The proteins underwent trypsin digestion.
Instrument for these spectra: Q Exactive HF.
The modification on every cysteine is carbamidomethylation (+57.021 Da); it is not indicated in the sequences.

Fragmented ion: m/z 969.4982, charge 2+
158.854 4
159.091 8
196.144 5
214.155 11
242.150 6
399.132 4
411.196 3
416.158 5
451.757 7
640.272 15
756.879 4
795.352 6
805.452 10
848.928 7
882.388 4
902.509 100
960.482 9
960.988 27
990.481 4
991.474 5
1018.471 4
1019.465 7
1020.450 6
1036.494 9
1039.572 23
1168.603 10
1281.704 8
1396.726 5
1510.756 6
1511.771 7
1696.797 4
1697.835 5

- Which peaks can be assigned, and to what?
  805.452 (y7), 902.509 (y8 +P), 451.757 (y8^2+), 1039.572 (y9 +H), 1168.603 (y10 +E), 1281.704 (y11 +L), 1396.726 (y12 +D), 1510.756 (y13 +N), 848.928 (y14^2+ +W), 242.150 (b2 +QL), 1036.494 (b8), 411.196 (b3-NH3), 640.272 (b5-NH3), 882.388 (b7-NH3), 1018.471 (b8-H2O), 1019.465 (b8-NH3), 214.155 (a2), 960.482 (p-H2O^2+), 960.988 (p-NH3^2+), 416.158 (internal WND), 159.091 (imm. W), 1511.771 (y13 iso1)

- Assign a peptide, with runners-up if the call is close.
  QLWNDLEHPPISYLGR
ID confidence: very strong, 99%

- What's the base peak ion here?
  The ion y8 gives the peak at m/z 902.509; it corresponds to the last 8 residues (PPISYLGR), charge 1+.

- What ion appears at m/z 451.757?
  For m/z 451.757, the assignment is y8^2+: the last 8 residues (PPISYLGR), charge 2+.

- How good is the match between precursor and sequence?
  The expected m/z is 969.4970, making the error +1.2 ppm.

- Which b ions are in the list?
  b2 and b8.